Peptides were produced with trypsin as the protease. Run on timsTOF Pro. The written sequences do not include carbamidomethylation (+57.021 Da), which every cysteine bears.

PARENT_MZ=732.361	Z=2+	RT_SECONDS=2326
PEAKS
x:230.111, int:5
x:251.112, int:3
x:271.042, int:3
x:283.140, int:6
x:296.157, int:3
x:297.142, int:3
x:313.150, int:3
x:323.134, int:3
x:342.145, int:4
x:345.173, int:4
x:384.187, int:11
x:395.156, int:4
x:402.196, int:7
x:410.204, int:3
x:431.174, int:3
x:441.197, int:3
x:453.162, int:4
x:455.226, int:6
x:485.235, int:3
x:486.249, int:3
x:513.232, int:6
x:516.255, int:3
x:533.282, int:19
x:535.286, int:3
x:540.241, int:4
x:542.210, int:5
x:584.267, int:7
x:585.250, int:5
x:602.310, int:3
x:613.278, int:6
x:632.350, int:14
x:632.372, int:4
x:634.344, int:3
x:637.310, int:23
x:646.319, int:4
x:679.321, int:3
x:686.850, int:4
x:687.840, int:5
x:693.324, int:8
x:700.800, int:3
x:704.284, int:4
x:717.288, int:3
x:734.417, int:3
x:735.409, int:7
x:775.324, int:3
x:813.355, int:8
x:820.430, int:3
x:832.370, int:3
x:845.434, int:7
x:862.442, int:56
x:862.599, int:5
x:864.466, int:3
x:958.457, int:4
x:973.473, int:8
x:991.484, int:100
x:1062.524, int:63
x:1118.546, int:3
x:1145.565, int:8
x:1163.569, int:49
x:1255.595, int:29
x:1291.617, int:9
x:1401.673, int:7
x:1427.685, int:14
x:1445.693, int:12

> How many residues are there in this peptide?
The peptide has 13 residues.

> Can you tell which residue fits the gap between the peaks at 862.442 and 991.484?
Observed 129.042, residue mass 129.043, matched to glutamate (E).

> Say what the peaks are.
230.111: TQ internal
283.140: b(3)-H2O+
384.187: b(4)-H2O+
402.196: b(4)+
431.174: TAEE internal
455.226: b(5)-H2O+
516.255: y(4)-NH3+
533.282: y(4)+
584.267: b(6)-H2O+
585.250: b(6)-NH3+
632.350: y(5)+
637.310: y(11)-H2O++
646.319: y(11)++
687.840: y(12)-H2O++
832.370: b(8)+
862.442: y(7)+
973.473: y(8)-H2O+
991.484: y(8)+
1062.524: y(9)+
1145.565: y(10)-H2O+
1163.569: y(10)+
1291.617: y(11)+

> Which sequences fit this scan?
1. ATQTAEETVNMIR (99%)

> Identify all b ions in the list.
b4 and b8.